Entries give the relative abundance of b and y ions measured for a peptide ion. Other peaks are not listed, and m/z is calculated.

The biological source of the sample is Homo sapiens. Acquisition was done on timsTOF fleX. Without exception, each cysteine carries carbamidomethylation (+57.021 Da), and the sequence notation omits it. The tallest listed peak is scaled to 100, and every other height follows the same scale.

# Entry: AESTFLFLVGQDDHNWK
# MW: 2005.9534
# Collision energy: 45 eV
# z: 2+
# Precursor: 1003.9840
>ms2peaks
> 909.472 [63] b8
> 999.428 [100] y8
> 1008.540 [16] b9
> 1098.496 [11] y9
> 1211.580 [35] y10
//

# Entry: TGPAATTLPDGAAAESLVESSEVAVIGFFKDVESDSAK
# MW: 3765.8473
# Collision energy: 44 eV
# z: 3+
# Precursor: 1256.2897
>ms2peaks
> 850.379 [36] y8
> 925.463 [100] b10
> 978.474 [28] y9
> 982.484 [61] b11
> 1053.521 [86] b12
//

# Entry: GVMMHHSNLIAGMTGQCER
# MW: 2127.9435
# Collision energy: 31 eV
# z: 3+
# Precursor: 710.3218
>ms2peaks
> 624.802 [5] b12++
> 833.387 [26] b16++
> 881.360 [28] y7
> 894.371 [19] b8
> 913.402 [43] b17++
> 921.414 [32] y16++
> 938.382 [44] y8
> 977.923 [24] b18++
> 986.934 [18] y17++
> 1007.455 [16] b9
> 1009.419 [100] y9
> 1120.539 [21] b10
> 1122.503 [6] y10
//

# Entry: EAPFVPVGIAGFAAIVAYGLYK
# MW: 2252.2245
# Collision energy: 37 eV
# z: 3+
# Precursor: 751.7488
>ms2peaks
> 643.345 [30] y5
> 797.419 [77] b8
> 813.451 [82] y7
> 855.485 [65] y17++
> 905.019 [64] y18++
> 910.503 [36] b9
> 926.535 [41] y8
> 981.540 [39] b10
> 997.572 [100] y9
> 1027.080 [80] y20++
> 1038.562 [76] b11
> 1062.598 [39] y21++
> 1068.609 [91] y10
//

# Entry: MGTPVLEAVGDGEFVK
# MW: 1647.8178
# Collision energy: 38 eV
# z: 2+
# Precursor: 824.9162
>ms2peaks
> 694.341 [37] y6
> 751.362 [12] y7
> 799.402 [28] b8
> 850.430 [67] y8
> 898.470 [74] b9
> 921.468 [11] y9
> 955.492 [74] b10
> 1050.510 [100] y10
> 1163.594 [45] y11
//

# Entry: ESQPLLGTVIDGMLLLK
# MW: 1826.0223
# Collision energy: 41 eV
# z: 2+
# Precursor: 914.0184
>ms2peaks
> 725.383 [2] b7
> 789.454 [2] y7
> 826.430 [7] b8
> 902.538 [3] y8
> 925.499 [20] b9
> 1001.606 [100] y9
> 1038.583 [12] b10
> 1102.654 [16] y10
> 1159.676 [15] y11
> 1272.760 [11] y12
//

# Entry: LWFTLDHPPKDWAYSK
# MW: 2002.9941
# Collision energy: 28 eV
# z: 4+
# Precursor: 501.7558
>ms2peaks
> 675.846 [87] b11++
> 728.865 [100] y12++
> 769.352 [18] y6
> 994.499 [63] y8
> 1091.552 [62] y9
//

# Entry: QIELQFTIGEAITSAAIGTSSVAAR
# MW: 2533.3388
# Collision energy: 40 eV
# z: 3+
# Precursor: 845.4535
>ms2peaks
> 837.955 [75] y18++
> 861.479 [54] y9
> 932.516 [31] y10
> 973.535 [75] b8
> 1003.553 [14] y11
> 1030.557 [100] b9
> 1090.585 [36] y12
> 1159.599 [31] b10
> 1191.633 [58] y13
//